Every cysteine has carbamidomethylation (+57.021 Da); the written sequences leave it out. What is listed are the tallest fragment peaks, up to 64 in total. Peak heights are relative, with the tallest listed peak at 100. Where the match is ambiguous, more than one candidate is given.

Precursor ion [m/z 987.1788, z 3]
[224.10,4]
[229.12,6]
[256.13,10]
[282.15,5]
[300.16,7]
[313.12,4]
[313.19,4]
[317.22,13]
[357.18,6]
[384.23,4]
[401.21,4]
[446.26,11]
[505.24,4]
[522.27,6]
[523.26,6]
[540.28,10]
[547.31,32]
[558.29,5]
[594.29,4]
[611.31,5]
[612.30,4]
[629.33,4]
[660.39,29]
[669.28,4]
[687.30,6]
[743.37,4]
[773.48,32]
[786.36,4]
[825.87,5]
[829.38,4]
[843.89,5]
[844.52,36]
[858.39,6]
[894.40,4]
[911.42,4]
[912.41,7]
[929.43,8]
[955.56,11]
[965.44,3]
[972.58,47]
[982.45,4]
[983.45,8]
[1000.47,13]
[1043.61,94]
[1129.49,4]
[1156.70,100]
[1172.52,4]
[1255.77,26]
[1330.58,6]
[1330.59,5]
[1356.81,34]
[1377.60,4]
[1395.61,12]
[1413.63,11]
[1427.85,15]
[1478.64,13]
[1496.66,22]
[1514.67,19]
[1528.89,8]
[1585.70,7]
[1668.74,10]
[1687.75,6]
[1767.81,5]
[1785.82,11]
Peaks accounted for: y3 +GLK 317.22, y4 +E 446.26, y5 +T 547.31, y6 +I 660.39, y7 +I 773.48, y8 +A 844.52, y9 +Q 972.58, y10 +A 1043.61, y11 +L 1156.70, y12 +V 1255.77, y13 +T 1356.81, y14 +A 1427.85, y15 +T 1528.89, b2 +EV 229.12, b3 +A 300.16, b5 +SK[+43.0058] 558.29, b6 +A 629.33, b7 +N 743.37, b8 +D 858.39, b9 +A 929.43, b10 +A 1000.47, b12 +GD 1172.52, b14 +GT 1330.58, y9-NH3 955.56, b3-H2O 282.15, b5-H2O 540.28, b6-H2O 611.31, b6-NH3 612.30, b9-H2O 911.42, b9-NH3 912.41, b10-H2O 982.45, b10-NH3 983.45, b15-H2O 1413.63, b16-H2O 1514.67, b17-H2O 1585.70, b18-NH3 1687.75, b18-H2O^2 843.89, b19-H2O 1785.82, int(LAQ) 313.19, int(LAQA) 384.23
Suggested sequence: EVASK[+43.0058]ANDAAGDGTTTATVLAQAIITEGLK (high, 90%)
Elemental formula: C124H211N35O48
Calculated mass: 2958.5146 Da
Error: -0.0 ppm
Share of listed intensity explained: 81%
Backbone bonds with an ion: 23 of 29

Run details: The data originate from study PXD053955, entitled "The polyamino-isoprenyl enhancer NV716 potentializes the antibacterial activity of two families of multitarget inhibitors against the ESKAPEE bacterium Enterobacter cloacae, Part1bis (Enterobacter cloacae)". The biological source of the sample is Enterobacter cloacae. Experimental condition: strain: ATCC 23355; material: cell lysate; extract: streptavidin enrichment of click-labelled proteins. Protease: trypsin. MS/MS acquired on Q Exactive Plus. Fragments with a clear isotope pattern were recalculated as singly charged ions.